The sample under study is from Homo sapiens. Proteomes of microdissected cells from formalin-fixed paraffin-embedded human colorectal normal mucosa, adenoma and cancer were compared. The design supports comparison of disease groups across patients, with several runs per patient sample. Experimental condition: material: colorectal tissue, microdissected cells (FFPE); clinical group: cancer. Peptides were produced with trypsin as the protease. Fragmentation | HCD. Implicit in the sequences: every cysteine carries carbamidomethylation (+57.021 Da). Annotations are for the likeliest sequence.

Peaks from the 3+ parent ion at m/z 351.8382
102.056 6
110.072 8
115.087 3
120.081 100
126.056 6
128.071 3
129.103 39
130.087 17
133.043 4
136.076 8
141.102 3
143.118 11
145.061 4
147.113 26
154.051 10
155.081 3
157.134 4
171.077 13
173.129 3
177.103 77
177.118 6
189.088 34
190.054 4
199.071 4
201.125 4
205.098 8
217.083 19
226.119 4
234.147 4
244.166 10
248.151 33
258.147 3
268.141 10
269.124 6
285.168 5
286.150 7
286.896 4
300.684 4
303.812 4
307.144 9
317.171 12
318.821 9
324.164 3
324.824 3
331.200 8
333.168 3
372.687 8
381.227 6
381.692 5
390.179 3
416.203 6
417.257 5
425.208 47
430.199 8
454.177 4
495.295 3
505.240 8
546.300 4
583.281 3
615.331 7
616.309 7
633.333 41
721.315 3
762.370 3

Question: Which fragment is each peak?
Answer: imm E = 102.056 | imm F = 120.081 | y1-H2O = 129.103 | y1-NH3 = 130.087 | y1 = 147.113 | a2 = 177.103 | int(SE-CO) = 189.088 | int(SE-H2O) = 199.071 | b2 = 205.098 | int(SE) = 217.083 | int(ER-H2O) = 268.141 | int(ER) = 286.150 | y5^2 = 317.171 | y6-H2O^2 = 372.687 | y6^2 = 381.692 | y7-H2O^2 = 416.203 | y3 = 417.257 | y7^2 = 425.208 | y4 = 546.300 | y5-NH3 = 616.309 | y5 = 633.333 | y6 = 762.370

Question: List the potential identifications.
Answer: GFSESERNK [99%]

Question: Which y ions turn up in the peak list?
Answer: y1, y3, y4, y5, y6 and y7.